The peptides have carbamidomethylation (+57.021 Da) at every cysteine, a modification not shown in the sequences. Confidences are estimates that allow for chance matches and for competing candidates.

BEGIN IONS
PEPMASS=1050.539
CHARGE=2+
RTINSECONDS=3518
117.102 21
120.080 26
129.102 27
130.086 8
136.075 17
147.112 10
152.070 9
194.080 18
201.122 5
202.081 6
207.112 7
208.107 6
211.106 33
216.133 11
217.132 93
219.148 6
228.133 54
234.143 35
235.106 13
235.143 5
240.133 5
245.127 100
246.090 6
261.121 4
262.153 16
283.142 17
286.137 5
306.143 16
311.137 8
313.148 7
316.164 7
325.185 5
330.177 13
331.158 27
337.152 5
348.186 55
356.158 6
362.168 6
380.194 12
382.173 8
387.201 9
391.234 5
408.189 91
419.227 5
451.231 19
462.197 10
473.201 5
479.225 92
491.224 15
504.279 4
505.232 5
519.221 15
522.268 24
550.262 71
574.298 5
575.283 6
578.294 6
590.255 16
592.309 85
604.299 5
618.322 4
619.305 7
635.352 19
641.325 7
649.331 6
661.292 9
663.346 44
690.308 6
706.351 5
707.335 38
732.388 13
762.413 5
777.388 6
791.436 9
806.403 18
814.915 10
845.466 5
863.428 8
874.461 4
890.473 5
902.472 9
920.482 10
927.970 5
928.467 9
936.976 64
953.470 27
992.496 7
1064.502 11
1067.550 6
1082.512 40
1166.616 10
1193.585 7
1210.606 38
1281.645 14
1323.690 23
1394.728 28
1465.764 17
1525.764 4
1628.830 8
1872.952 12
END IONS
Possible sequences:
1. VQPFYAALKEFVDLMNSK, probability 99%
Matched intensity: 77%
Taxon: Homo sapiens
Observed mass: 2099.063 Da
Assigned peaks: 120.080 = imm(F); 129.102 = y1-H2O; 130.086 = y1-NH3; 136.075 = imm(Y); 147.112 = y1; 202.081 = int(NS); 207.112 = int(YA-CO); 211.106 = b2-NH3; 216.133 = y2-H2O; 217.132 = int(PF-CO); 228.133 = b2; 234.143 = y2; 235.106 = int(YA); 245.127 = int(PF); 246.090 = int(MN); 283.142 = int(FY-CO); 306.143 = int(YAA); 311.137 = int(FY); 325.185 = b3; 330.177 = y3-H2O; 331.158 = y3-NH3; 348.186 = y3; 362.168 = int(FVD); 382.173 = int(FYA); 408.189 = int(PFY); 419.227 = int(YAAL); 462.197 = y4-NH3; 479.225 = y4; 504.279 = int(KEFV); 550.262 = int(PFYAA); 574.298 = y5-H2O; 575.283 = y5-NH3; 592.309 = y5; 663.346 = int(PFYAAL); 690.308 = y6-NH3; 706.351 = b6; 707.335 = y6; 777.388 = b7; 806.403 = y7; 814.915 = y14^2; 890.473 = b8; 927.970 = y16-H2O^2; 928.467 = y16-NH3^2; 936.976 = y16^2; 953.470 = y8; 992.496 = y17-NH3^2; 1064.502 = y9-H2O; 1082.512 = y9; 1193.585 = y10-NH3; 1210.606 = y10; 1323.690 = y11; 1394.728 = y12; 1465.764 = y13; 1628.830 = y14; 1872.952 = y16

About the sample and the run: Source organism: Homo sapiens. Digestion protease: trypsin. Fragmentation | HCD.